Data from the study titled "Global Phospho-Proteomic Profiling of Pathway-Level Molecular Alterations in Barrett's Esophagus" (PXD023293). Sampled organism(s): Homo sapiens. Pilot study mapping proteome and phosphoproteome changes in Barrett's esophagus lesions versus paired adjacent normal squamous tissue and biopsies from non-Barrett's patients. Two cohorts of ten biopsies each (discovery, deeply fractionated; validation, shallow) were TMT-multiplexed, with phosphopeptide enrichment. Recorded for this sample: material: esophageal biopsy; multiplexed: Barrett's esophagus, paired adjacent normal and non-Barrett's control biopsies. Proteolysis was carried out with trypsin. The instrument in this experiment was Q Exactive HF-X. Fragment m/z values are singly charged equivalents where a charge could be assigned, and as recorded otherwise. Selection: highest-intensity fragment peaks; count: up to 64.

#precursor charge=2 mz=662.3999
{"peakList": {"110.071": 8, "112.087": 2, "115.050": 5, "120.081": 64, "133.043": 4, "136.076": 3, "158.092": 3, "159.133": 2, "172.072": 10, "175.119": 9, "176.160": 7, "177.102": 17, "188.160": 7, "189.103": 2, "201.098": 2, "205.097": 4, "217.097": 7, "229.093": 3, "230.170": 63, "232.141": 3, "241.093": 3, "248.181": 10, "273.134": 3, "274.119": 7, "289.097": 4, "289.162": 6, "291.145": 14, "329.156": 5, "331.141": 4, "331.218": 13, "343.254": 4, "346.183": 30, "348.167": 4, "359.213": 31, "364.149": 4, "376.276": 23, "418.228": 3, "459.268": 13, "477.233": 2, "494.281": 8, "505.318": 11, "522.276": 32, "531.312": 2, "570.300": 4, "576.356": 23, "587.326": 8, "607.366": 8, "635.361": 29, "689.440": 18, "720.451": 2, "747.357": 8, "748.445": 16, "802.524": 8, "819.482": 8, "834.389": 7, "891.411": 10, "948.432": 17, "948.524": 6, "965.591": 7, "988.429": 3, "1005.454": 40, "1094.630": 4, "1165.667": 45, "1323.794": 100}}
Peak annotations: imm. Y = 136.076, cleaved tag = 230.170, a1 = 331.218, b1 = 359.213, y1 = 376.276, a2 = 494.281, y2 = 505.318, b2 = 522.276, y3 = 576.356, a3 = 607.366, b3 = 635.361, y4 = 689.440, a4 = 720.451, b4 = 748.445, y5 = 802.524, b5 = 819.482, b6 = 948.524, y6 = 965.591, parent = 1323.794
Peptide matches:
* (tmt)-EYIIAEK(tmt) | confident
Modified residues: a TMT 6/10/11-plex tag on the N-terminus and a TMT 6/10/11-plex tag on K7 | Monoisotopic mass: 1322.7851 Da | Share of listed intensity explained: 49% | Bond coverage: 6 of 6 | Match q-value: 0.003 | Source protein: Enoyl-CoA hydratase, mitochondrial (ECHS1, P30084) | Residues: 34-40 | Organism: Homo sapiens | Peptide ends: one end was not made by the enzyme